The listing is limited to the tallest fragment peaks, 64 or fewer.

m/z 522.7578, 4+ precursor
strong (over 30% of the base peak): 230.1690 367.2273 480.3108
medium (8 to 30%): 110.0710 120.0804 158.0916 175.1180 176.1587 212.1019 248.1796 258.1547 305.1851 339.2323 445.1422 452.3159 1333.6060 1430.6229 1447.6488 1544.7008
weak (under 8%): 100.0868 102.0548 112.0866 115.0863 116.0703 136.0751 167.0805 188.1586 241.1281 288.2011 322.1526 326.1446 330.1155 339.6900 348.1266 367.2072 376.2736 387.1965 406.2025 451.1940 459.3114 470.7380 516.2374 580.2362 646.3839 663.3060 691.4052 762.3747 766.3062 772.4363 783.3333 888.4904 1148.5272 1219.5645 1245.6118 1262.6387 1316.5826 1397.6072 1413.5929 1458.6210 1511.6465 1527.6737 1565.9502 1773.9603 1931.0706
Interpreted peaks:
175.1180  y1
322.1526  y2
451.1940  y3
580.2362  y4
1397.6072  y11
1511.6465  y12
367.2273  b1
480.3108  b2
691.4052  b4
1262.6387  b9
158.0916  y1-NH3
258.1547  y2-CH4SO
387.1965  y3-CH4SO
516.2374  y4-CH4SO
663.3060  y5-CH4SO
762.3747  y6-CH4SO
1148.5272  y9-CH4SO
1219.5645  y10-CH4SO
1333.6060  y11-CH4SO
1447.6488  y12-CH4SO
1544.7008  y13-CH4SO
1245.6118  b9-NH3
339.2323  a1
452.3159  a2
212.1019  PN internal
326.1446  PNN internal
102.0548  imm. E
110.0710  imm. H
112.0866  imm. R-NH3
120.0804  imm. F
230.1690  tag ion
Rank 1: [TMT6plex]-HLPNNADRDVFEEM[Oxidation]R - firm
Calculated monoisotopic mass: 2087.0057 Da
Cleavages seen: 9 of 14
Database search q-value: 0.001
Precursor neutral mass: 2087.002 Da

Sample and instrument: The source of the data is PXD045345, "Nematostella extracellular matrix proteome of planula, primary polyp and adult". This one is from Nematostella vectensis. Enzyme: trypsin. Spectrometer: Q Exactive.